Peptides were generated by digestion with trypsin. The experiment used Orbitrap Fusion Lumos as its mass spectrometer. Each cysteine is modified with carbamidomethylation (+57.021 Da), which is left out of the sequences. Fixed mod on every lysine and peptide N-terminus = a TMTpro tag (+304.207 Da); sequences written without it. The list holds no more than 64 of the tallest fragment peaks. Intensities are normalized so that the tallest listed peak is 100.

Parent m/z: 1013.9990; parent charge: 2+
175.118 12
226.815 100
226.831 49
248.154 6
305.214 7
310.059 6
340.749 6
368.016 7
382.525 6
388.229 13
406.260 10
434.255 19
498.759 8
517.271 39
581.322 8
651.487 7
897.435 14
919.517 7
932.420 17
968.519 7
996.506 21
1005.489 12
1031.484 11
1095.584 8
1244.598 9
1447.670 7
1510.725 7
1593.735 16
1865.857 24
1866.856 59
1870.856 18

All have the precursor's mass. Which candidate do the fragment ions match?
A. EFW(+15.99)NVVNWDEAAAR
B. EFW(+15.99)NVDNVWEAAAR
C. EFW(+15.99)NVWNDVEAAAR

Choice A, EFW(+15.99)NVVNWDEAAAR.

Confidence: fairly confident
Ion assignments: 175.12 y1, 305.21 whole tag, 388.23 y4, 406.26 a1, 434.26 b1, 517.27 y5, 581.32 b2, 897.44 b4, 932.42 y8, 968.52 a5, 996.51 b5, 1005.49 parent-NH3 2+, 1031.48 y9, 1095.58 b6, 1244.60 y11, 1510.73 b9, 1593.74 y13